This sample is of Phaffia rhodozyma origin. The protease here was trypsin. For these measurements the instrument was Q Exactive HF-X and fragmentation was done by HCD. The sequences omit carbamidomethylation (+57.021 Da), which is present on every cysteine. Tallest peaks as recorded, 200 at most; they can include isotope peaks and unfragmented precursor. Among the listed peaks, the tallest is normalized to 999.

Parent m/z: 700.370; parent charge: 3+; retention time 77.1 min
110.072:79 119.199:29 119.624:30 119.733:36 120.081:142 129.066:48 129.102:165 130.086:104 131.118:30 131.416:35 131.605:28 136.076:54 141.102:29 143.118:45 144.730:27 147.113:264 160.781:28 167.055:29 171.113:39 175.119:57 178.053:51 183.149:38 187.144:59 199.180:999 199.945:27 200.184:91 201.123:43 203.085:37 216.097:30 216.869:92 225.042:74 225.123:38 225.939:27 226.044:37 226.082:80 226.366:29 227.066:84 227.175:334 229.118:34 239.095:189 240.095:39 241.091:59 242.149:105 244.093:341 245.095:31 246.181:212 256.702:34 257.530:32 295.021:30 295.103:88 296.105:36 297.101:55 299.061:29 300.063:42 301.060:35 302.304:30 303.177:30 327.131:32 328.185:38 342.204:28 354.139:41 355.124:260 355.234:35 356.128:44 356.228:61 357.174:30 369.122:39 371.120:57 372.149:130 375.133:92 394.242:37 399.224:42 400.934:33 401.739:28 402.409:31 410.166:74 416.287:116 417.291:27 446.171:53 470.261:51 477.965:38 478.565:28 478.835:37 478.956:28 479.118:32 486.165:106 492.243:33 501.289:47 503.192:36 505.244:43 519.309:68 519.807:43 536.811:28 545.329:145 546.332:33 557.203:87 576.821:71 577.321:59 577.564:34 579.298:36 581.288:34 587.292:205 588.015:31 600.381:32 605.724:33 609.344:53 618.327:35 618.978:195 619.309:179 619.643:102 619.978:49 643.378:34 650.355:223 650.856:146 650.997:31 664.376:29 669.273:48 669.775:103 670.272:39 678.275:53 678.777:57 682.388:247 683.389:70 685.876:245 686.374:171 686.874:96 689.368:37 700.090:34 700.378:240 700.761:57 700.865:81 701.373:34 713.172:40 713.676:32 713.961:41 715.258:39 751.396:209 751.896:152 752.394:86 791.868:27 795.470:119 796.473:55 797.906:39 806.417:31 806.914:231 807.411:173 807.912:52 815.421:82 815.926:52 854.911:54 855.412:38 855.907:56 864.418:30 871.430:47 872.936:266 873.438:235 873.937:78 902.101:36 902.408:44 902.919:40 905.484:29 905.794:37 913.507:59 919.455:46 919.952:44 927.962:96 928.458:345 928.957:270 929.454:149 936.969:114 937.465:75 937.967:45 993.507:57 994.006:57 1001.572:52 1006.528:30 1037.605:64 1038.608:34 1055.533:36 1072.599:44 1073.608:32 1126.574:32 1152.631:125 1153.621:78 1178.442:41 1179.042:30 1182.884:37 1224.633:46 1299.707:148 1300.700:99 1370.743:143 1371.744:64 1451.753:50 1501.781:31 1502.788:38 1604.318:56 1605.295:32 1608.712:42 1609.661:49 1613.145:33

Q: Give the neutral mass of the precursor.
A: Mass (neutral) 2098.088 Da, computed as (m/z − 1.00728) × 3.

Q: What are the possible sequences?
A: LLQDQMAFDK[+114.0429]LHEGIVK
Match confidence: high, 99%
Other possibilities: none close

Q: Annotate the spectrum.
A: imm H (110.072), imm F (120.081), y1-H2O (129.102), y1-NH3 (130.086), GI-CO internal (143.118), y1 (147.113), GI internal (171.113), a2 (199.180), a2 M+1 (200.184), MA internal (203.085), QD-CO internal (216.097), b2 (227.175), LQ internal (242.149), QD internal (244.093), QD internal M+1 (245.095), y2 (246.181), b3 (355.234), K[+114.0429]L internal (356.228), LQD internal (357.174), QDQ internal (372.149), DQM internal (375.133), EGIV internal (399.224), y4 (416.287), y4 M+1 (417.291), DQMA internal (446.171), b4 (470.261), QDQM internal (503.192), FDK[+114.0429] internal (505.244), y8++ (519.309), y8++ M+1 (519.807), y5 (545.329), y5 M+1 (546.332), y9++ (576.821), y9++ M+1 (577.321), b5-NH3 (581.288), FDK[+114.0429]L internal (618.327), y10++ (650.355), y10++ M+1 (650.856), y6-H2O (664.376), y6 (682.388), y6 M+1 (683.389), y11++ (685.876), y11++ M+1 (686.374), y11++ M+2 (686.874), y12++ (751.396), y12++ M+1 (751.896), y12++ M+2 (752.394), y7 (795.470), y7 M+1 (796.473), y13-H2O++ (806.417), y13-NH3++ (806.914), y13-NH3++ M+1 (807.411), y13-NH3++ M+2 (807.912), y13++ (815.421), y13++ M+1 (815.926), y14-NH3++ (864.418), y14++ (872.936), y14++ M+1 (873.438), y14++ M+2 (873.937), y15-H2O++ (927.962), y15-NH3++ (928.458), y15-NH3++ M+1 (928.957), y15-NH3++ M+2 (929.454), y15++ (936.969), y15++ M+1 (937.465), y15++ M+2 (937.967), y16++ (993.507), y16++ M+1 (994.006), y8 (1037.605), y8 M+1 (1038.608), y9 (1152.631), y10 (1299.707), y10 M+1 (1300.700), y11 (1370.743), y11 M+1 (1371.744), y12 (1501.781), y12 M+1 (1502.788)

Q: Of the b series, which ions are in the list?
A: b2, b3 and b4.

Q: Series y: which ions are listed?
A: y1, y2, y4, y5, y6, y7, y8, y9, y10, y11, y12, y13, y14, y15 and y16.